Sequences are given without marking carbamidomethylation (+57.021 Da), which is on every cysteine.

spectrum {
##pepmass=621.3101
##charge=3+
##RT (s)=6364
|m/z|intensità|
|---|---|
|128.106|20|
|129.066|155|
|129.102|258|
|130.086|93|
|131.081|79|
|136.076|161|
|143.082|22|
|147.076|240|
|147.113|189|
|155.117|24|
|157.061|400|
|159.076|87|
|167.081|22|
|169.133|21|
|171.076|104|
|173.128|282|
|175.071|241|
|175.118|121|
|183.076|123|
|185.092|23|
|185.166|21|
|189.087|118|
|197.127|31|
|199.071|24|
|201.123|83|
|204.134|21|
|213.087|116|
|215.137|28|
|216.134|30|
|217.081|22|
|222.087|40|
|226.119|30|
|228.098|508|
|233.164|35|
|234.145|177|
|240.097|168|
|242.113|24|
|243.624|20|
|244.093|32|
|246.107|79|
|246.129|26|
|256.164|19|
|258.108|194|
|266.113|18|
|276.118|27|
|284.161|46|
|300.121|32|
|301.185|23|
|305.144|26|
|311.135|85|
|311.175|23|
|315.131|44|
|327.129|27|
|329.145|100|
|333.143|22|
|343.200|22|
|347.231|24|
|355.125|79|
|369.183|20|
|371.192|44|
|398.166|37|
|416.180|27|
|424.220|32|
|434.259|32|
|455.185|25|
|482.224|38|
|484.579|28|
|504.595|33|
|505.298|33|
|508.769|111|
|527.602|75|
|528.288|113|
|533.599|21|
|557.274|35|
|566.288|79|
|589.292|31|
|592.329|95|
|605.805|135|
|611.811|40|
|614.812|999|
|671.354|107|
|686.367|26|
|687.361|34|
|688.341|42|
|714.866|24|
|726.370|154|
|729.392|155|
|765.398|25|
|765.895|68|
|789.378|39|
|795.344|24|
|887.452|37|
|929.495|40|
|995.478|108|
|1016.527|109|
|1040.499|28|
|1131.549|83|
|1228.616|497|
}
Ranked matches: {"SSASTSIPDSSLHSASLSK": 0.99}
Matched intensity: 69%; Order taken from the database: S11-L12
Assigned peaks: y1-18 (129.102), y1-17 (130.086), internal-SA-28 (131.081), a2 (147.076), y1 (147.113), b2-18 (157.061), internal-SA (159.076), internal-ST-18 (171.076), internal-SI-28 (173.128), b2 (175.071), internal-PD-28 (185.092), internal-ST (189.087), internal-SI (201.123), internal-PD (213.087), y2-18 (216.134), b3-18 (228.098), y2 (234.145), b3 (246.107), internal-STS-18 (258.108), internal-STS (276.118), internal-PDS (300.121), a4 (305.144), b4-18 (315.131), b4 (333.143), y3 (347.231), b5-18 (416.180), y4 (434.259), y5 (505.298), y10^2 (508.769), y11-18^2 (557.274), y11^2 (566.288), y6 (592.329), y12-18^2 (605.805), y12^2 (614.812), y13^2 (671.354), y14^2 (714.866), y7 (729.392), y15^2 (765.398), y9 (929.495), y10 (1016.527), y11 (1131.549), y12 (1228.616)

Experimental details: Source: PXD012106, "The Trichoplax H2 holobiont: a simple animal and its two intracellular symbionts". The sample is from Trichoplax sp. H2. Conditions of this sample: material: whole animals. The proteins were cleaved with trypsin. Data were collected with HCD fragmentation on Q Exactive.